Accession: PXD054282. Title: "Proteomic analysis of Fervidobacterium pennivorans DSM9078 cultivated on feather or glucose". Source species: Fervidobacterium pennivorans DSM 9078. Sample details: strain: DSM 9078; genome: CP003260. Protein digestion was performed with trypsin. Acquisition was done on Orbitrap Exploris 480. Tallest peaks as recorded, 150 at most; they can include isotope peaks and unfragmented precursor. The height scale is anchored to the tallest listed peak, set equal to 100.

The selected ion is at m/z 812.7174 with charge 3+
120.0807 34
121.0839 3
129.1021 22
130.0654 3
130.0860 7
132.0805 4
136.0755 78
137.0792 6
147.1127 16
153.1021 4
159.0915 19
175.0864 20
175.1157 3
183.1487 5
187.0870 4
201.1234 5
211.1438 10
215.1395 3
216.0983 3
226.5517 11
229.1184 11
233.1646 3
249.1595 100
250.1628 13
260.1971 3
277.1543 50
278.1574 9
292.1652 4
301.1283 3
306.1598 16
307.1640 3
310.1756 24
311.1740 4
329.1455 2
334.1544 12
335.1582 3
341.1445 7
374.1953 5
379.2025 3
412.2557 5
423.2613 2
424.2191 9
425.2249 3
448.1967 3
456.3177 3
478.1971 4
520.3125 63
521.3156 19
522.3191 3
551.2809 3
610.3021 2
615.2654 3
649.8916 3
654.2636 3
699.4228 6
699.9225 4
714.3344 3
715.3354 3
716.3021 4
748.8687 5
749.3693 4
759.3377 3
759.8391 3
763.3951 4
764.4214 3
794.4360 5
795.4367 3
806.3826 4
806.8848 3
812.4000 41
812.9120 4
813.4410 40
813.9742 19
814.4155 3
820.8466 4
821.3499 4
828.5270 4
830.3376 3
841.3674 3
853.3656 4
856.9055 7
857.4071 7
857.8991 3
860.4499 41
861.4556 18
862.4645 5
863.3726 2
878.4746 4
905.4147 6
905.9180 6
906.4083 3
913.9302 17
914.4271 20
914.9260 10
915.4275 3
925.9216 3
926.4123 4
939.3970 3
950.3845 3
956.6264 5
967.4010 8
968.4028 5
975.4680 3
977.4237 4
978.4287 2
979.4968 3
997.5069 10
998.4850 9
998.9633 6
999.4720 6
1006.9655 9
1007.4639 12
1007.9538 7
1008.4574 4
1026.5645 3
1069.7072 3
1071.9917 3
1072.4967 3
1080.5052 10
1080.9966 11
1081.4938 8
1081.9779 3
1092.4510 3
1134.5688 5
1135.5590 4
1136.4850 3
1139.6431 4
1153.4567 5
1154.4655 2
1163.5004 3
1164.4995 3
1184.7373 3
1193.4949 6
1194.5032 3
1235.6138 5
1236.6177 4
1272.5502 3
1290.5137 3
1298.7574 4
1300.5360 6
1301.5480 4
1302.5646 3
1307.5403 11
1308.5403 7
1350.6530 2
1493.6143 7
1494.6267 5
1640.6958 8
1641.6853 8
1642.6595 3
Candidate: YIFWNTDNFTHHPGADPLYK, very high
Mods: none; Chemical formula: C116H154N28O31; Mass error: -1.3 ppm; Share of listed intensity explained: 61%; Cleavages seen: 15 of 19; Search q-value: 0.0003; Organism: Fervidobacterium pennivorans
Peak labels: 120.0807 [imm. F], 121.0839 [imm. F 13C], 129.1021 [y(1)-H2O], 130.0860 [y(1)-NH3], 136.0755 [imm. Y], 137.0792 [imm. Y 13C], 147.1127 [y(1)], 159.0915 [imm. W], 183.1487 [int PL-CO], 211.1438 [int PL], 216.0983 [int NT], 249.1595 [a(2)], 250.1628 [a(2) 13C], 277.1543 [b(2)], 278.1574 [b(2) 13C], 292.1652 [y(2)-H2O], 301.1283 [int WN], 306.1598 [int FW-CO], 307.1640 [int FW-CO 13C], 310.1756 [y(2)], 334.1544 [int FW], 335.1582 [int FW 13C], 341.1445 [int PGAD], 423.2613 [y(3)], 424.2191 [b(3)], 425.2249 [b(3) 13C], 448.1967 [int FWN], 520.3125 [y(4)], 521.3156 [y(4) 13C], 522.3191 [y(4) 13C2], 551.2809 [int PGADPL], 610.3021 [b(4)], 748.8687 [y(13)^2+], 749.3693 [y(13)^2+ 13C], 763.3951 [y(7)], 806.3826 [y(14)^2+], 806.8848 [y(14)^2+ 13C], 856.9055 [y(15)^2+], 857.4071 [y(15)^2+ 13C], 860.4499 [y(8)], 861.4556 [y(8) 13C], 862.4645 [y(8) 13C2], 905.4147 [y(16)-NH3^2+], 905.9180 [y(16)-NH3^2+ 13C], 913.9302 [y(16)^2+], 914.4271 [y(16)^2+ 13C], 914.9260 [y(16)^2+ 13C2], 915.4275 [y(16)^2+ 13C3], 979.4968 [y(9)-H2O], 997.5069 [y(9)], 1006.9655 [y(17)^2+], 1007.4639 [y(17)^2+ 13C], 1071.9917 [y(18)-NH3^2+], 1072.4967 [y(18)-NH3^2+ 13C], 1080.5052 [y(18)^2+], 1134.5688 [y(10)], 1235.6138 [y(11)], 1236.6177 [y(11) 13C]